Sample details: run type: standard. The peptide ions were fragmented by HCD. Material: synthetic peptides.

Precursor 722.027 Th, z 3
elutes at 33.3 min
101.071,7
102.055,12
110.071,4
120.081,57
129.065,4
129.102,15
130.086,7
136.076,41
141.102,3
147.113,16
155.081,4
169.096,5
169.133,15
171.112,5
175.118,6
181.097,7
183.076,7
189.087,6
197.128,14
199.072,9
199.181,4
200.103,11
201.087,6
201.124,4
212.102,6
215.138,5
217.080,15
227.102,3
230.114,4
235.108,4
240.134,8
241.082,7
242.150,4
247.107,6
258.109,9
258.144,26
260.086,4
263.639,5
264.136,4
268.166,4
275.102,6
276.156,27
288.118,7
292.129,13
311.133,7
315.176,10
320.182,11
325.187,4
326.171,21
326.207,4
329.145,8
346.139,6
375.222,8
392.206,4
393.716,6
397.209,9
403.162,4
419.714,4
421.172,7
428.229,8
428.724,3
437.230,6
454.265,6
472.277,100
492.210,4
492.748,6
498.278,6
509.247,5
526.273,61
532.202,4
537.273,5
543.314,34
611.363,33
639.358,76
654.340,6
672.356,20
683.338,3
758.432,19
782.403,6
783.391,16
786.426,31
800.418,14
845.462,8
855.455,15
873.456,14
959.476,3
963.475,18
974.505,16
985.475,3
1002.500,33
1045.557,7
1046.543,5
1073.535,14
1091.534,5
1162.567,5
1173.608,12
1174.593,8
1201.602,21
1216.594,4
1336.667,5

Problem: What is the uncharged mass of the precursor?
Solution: Evaluating 3 × (m/z − 1.00728) gives 2163.059 Da.

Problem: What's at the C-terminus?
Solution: K (lysine).

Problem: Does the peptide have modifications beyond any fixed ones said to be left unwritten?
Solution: No reportable modification.

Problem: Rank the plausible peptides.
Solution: RASPNLFSEAQYQEAPVEK (confidence 99%)

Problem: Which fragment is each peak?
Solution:
101.07,Imm-Q
102.06,Imm-E
120.08,Imm-F
129.10,y1-H2O
130.09,y1-NH3
136.08,Imm-Y
141.10,int AP-CO
147.11,y1
169.10,int AP
169.13,int PV-CO
183.08,int EA-H2O
189.09,int SE-CO
197.13,int PV
199.07,int SE-H2O
200.10,int AQ
201.09,int EA
212.10,int PN
217.08,int SE
230.11,int QE-CO
235.11,int FS
258.11,int QE
258.14,y2-H2O
263.64,b5^2
264.14,int QY-CO
268.17,int APV
276.16,y2
288.12,int SEA
292.13,int QY
311.13,int EAQ-H2O
315.18,b3
320.18,b6^2
325.19,int PNL
326.17,int PVE
329.15,int EAQ
375.22,y3
393.72,b7^2
397.21,int EAPV
403.16,int YQE-H2O
421.17,int YQE
428.23,b8-H2O^2
428.72,b8-NH3^2
437.23,b8^2
454.27,y4-H2O
472.28,y4
492.21,int EAQY
492.75,b9-H2O^2
498.28,a5
509.25,b5-NH3
526.27,b5
537.27,b10^2
543.31,y5
611.36,a6
639.36,b6
654.34,y6-H2O
672.36,y6
758.43,a7
782.40,y7-H2O
783.39,y7-NH3
786.43,b7
800.42,y7
845.46,a8
855.46,b8-H2O
873.46,b8
963.48,y8
974.51,a9
985.48,b9-NH3
1002.50,b9
1073.54,b10
1091.53,y9
1162.57,y10
1173.61,a11
1201.60,b11

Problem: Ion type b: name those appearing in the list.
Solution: b3, b5, b6, b7, b8, b9, b10 and b11.

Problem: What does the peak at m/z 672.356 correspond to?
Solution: It is y6 at m/z 672.356: the last 6 residues (EAPVEK), charge 1+.

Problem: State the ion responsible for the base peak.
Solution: Ion y4 is the peak at m/z 472.277: the last 4 residues (PVEK), charge 1+.